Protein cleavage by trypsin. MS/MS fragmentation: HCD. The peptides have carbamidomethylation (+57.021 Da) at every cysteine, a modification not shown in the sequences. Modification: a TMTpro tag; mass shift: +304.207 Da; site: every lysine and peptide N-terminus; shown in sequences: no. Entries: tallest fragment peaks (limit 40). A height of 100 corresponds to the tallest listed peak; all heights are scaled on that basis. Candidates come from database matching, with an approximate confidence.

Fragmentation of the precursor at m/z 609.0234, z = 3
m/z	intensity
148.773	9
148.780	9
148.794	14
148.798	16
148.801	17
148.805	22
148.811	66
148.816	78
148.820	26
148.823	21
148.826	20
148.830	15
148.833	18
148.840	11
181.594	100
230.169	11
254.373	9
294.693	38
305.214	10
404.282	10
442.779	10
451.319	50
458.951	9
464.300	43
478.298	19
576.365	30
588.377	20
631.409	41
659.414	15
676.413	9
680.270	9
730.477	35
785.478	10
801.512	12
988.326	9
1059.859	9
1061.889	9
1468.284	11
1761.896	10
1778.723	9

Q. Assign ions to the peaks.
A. 451.319: y1 +K, 588.377: y2 +H, 294.693: y2^2, 659.414: y3 +A, 404.282: b1 +V, 631.409: b4 +VAG, 730.477: b5 +V, 801.512: b6 +A, 576.365: parent-H3PO4^3, 305.214: tag ion

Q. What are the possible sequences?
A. VVAGVAT(+79.97)ALAHK, 0.99

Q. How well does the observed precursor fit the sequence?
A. The error is -2.0 ppm relative to the theoretical m/z of 609.0246.

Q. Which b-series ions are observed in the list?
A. b1, b4, b5 and b6.

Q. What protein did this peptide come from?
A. Hemoglobin subunit beta-2 (Hbb-b2, P02089), residues 134 to 145; it is shared, with other genes numbering 3.